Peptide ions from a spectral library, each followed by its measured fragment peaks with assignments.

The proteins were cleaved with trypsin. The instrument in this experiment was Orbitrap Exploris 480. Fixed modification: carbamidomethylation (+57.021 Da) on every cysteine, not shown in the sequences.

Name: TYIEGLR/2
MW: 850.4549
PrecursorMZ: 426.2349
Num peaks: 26
136.076 18 immonium Y
158.093 10 y1-NH3
175.118 7 y1
189.128 6
210.025 8
211.009 11
212.020 10
213.004 12
219.505 6
226.532 14
226.562 58
237.123 100 a2
249.159 8
264.987 85
265.119 15 b2
292.910 13
292.961 11
307.926 8
324.800 6
345.224 21 y3
378.111 7
389.901 10
474.266 23 y4
587.351 65 y5
750.409 8 y6
756.633 6
Confidence: confident

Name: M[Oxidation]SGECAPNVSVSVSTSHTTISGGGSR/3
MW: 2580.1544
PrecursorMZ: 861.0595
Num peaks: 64
125.388 5
149.231 5
171.077 7 b2-CH4SO
175.044 5
207.080 15 a2
212.103 27 int(PN)
226.414 5
226.553 78
235.074 38 b2
256.092 6
292.096 9 b3
311.171 18 int(PNV)
339.570 6
347.103 6 int(GEC)
357.134 7
380.194 10
381.101 8
393.144 11 a4
398.204 12 int(PNVS)
403.126 7 b4-H2O
415.685 5
421.137 14 b4
433.214 11 y5
438.161 6
479.260 12
486.745 6 y10(2+)
490.155 6
520.248 21 y6
581.170 8 b5
584.298 7
624.306 6 y13(2+)
633.332 8 y7
643.998 10
715.224 6
717.348 14 y15(2+)
734.381 13 y8
766.887 8 y16(2+)
789.816 10
810.399 25 y17(2+)
835.427 16 y9
917.462 11
956.481 15 y20-H2O(2+)
956.982 22 y20-NH3(2+)
958.000 6
965.484 100 y20(2+)
972.491 19 y10
992.002 10 y21-H2O(2+)
1000.999 20 y21(2+)
1001.519 12
1059.523 18 y11
1081.021 13 y22(2+)
1082.043 8
1160.563 19 y12
1175.547 7
1229.600 7 y13-H2O
1247.597 49 y13
1346.659 11 y14
1347.673 12 y14 M+1
1415.687 9 y15-H2O
1433.690 44 y15
1532.754 13 y16
1619.795 18 y17
1620.800 22 y17 M+1
2362.732 7
Confidence: confident

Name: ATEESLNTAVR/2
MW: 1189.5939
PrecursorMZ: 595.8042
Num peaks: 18
135.411 8
145.097 10 a2
151.928 7
155.082 16 b2-H2O
173.091 9 b2
175.119 10 y1
226.553 100
274.319 7
355.071 12
357.069 28
410.164 9
511.130 7
560.314 24 y5
629.940 8
673.402 12 y6
760.430 42 y7
889.481 37 y8
1018.517 27 y9
Confidence: confident